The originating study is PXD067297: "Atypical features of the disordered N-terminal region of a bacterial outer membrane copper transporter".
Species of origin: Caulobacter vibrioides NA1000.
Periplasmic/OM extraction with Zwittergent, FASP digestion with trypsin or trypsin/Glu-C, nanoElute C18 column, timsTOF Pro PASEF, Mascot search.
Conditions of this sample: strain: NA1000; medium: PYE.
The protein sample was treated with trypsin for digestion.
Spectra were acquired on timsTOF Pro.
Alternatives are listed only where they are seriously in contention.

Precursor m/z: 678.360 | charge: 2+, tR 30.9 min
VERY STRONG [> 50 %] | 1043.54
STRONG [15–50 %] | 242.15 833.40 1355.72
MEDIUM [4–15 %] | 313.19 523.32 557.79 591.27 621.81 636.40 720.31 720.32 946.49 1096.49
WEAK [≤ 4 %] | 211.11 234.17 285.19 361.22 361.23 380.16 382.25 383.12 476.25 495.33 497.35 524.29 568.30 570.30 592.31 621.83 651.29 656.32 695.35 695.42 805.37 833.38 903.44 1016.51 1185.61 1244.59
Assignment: LGAAPLIEDN[Deamidated]SVR (0.98)
Theoretical neutral mass: 1354.7092 Da
Matched intensity: 81%
Cleavages seen: 10 of 12
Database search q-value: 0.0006
Protein's organism: Caulobacter vibrioides
Neutral mass: 1354.705 Da
Order not fixed by the main ion series: S11-R13
Marked peaks:
242.15 → b3
285.19 → a4
313.19 → b4
361.22 → y3
476.25 → y4
495.33 → a6
523.32 → b6
557.79 → y10(2+)
568.30 → int(PLIED)
591.27 → y5
621.81 → y12(2+)
636.40 → b7
720.32 → y6
833.40 → y7
946.49 → y8
1043.54 → y9
1185.61 → y11
1355.72 → parent